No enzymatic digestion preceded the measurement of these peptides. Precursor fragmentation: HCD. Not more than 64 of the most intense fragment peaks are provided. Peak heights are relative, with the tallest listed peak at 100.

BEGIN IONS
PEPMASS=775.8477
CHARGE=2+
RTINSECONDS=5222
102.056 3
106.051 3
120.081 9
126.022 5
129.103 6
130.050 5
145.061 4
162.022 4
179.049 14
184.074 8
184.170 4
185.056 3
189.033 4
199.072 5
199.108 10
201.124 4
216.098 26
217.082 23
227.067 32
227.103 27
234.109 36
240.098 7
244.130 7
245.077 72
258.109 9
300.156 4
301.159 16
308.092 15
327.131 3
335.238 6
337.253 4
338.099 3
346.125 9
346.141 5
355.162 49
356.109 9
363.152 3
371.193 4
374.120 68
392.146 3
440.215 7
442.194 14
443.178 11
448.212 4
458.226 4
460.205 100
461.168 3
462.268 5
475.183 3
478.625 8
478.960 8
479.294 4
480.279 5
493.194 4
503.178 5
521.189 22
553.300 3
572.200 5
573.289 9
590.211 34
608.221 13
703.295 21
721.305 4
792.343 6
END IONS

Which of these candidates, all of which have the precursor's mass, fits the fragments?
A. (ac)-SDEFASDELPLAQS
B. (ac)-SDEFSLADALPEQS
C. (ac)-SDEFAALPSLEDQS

Candidate B. Tally of matched b and y ions: 6 for A, 12 for B and 6 for C.

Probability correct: 99%
Matched peaks: y1 +S (106.051), y2 +Q (234.109), y3 +E (363.152), y4 +P (460.205), y5 +L (573.289), b1 +(ac)-S (130.050), b2 +D (245.077), b3 +E (374.120), b4 +F (521.189), b5 +S (608.221), b6 +L (721.305), b7 +A (792.343), y2-H2O (216.098), y4-H2O (442.194), y4-NH3 (443.178), b2-H2O (227.067), b3-H2O (356.109), b4-H2O (503.178), b5-H2O (590.211), b6-H2O (703.295), a1 (102.056), a2 (217.082), a3 (346.125), a4 (493.194), internal-PE-CO (199.108), internal-SL (201.124), internal-PE (227.103), internal-EQ-H2O (240.098), internal-EQ (258.109), internal-LAD (300.156), internal-PEQ (355.162), internal-LADA (371.193), internal-DEF (392.146), imm. F (120.081)